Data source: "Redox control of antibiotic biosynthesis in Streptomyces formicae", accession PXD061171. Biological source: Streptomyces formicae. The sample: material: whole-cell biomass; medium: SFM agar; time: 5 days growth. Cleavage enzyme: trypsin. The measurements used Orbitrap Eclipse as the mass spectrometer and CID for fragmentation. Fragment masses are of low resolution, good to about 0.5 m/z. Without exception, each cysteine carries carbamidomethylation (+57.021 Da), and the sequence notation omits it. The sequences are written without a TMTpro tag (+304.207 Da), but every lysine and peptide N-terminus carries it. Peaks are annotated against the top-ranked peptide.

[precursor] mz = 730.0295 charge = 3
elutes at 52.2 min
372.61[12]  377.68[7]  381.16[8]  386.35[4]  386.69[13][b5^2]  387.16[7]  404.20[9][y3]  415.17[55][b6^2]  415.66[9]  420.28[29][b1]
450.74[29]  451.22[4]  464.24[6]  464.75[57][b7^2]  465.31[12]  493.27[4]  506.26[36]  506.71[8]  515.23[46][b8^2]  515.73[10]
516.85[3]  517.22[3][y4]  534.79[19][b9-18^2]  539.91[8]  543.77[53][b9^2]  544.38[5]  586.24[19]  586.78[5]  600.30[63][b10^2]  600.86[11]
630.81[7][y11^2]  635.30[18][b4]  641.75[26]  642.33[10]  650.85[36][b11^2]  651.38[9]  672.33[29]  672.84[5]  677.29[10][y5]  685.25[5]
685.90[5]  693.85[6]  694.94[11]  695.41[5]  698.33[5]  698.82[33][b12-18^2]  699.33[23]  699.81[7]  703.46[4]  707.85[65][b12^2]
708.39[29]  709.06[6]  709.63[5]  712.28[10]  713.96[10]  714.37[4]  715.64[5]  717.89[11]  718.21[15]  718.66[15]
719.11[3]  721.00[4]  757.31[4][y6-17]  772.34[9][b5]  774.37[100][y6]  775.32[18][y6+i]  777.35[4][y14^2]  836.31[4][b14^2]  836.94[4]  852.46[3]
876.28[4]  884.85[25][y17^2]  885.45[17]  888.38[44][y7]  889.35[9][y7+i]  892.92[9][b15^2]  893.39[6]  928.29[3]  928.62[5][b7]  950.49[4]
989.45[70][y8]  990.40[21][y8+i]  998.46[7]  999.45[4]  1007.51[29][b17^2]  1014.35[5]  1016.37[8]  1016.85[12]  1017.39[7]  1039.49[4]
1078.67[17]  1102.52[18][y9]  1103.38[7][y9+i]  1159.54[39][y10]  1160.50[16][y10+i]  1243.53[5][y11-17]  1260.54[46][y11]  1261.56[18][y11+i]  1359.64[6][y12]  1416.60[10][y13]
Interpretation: DAGSHGVTGLTNPCINDR
Confidence: confident, 99%
Modifications: only the fixed ones; Molecular formula: C83[13C]7H147N27[15N]2O32S; Calculated mass: 2187.0663 Da; Mass error: +0.2 ppm; Matched intensity: 64%; Bond coverage: 14 of 17; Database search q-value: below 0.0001; Source protein: Putative secreted tripeptidylaminopeptidase (KY5_0355c, A0A291Q1H4); Measured neutral mass: 2187.067 Da; Residues the ladder does not order: A2-S4, N16-D17